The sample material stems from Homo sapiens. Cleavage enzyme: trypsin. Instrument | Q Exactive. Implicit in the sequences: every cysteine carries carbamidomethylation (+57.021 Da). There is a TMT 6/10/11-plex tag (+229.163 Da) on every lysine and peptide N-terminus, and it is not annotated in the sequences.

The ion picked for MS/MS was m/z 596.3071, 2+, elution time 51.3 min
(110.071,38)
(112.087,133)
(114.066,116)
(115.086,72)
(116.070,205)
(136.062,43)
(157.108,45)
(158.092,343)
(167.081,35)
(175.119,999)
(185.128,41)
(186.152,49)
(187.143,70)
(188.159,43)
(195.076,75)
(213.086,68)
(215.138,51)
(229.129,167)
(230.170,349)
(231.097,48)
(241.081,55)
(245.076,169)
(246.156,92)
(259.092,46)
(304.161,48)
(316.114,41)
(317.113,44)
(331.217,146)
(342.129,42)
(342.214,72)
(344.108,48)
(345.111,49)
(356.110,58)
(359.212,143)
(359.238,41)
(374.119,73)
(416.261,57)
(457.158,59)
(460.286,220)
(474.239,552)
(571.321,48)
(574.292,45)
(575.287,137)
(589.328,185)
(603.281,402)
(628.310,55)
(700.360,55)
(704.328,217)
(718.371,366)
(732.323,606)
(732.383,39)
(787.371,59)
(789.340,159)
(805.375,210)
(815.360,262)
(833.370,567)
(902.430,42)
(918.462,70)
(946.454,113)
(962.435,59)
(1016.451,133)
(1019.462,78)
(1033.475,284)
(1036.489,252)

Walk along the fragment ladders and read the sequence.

Precursor: m/z 596.3071; charge: 2+; neutral mass: 1190.600 Da.

Reading the y ions from the C-terminus, with water plus a proton (19.018) as the start:
y1 175.119: +156.101 = R
y2 246.156: +71.037 = A
y3 359.238: +113.082 = L/I
y4 460.286: +101.048 = T
y5 589.328: +129.042 = E
y6 718.371: +129.043 = E
Difference between MH+ and the last y ion: 473.24 = possibly D + E, or M(+15.99) + P, after taking off the terminal +229.16

b ions: N-terminus first, starting mass one proton (1.007):
b1 359.212: +358.205 = E with the terminal +229.16
b2 474.239: +115.027 = D
b3 603.281: +129.042 = E
b4 732.323: +129.042 = E
b5 833.370: +101.047 = T
b6 946.454: +113.084 = L/I
Delta mass, final b ion to full peptide (MH+ minus water): 227.14 = possibly A + R, or L/I + N, or Q + V

The matched peptide is EDEETLAR, calculated mass 1190.598 Da. The ladders do not distinguish L from I.

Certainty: 99%
Marked peaks:
112.087 → immonium R-NH3
157.108 → y1-H2O
158.092 → y1-NH3
175.119 → y1
185.128 → LA internal
187.143 → TL-CO internal
213.086 → ET-H2O internal
215.138 → TL internal
229.129 → y2-NH3
230.170 → whole tag
231.097 → ET internal
241.081 → EE-H2O internal
245.076 → DE internal
246.156 → y2
259.092 → EE internal
331.217 → a1
342.214 → y3-NH3
356.110 → DEE-H2O internal
359.212 → b1
359.238 → y3
374.119 → DEE internal
460.286 → y4
474.239 → b2
571.321 → y5-H2O
575.287 → a3
589.328 → y5
603.281 → b3
700.360 → y6-H2O
704.328 → a4
718.371 → y6
732.323 → b4
805.375 → a5
815.360 → b5-H2O
833.370 → b5
918.462 → a6
946.454 → b6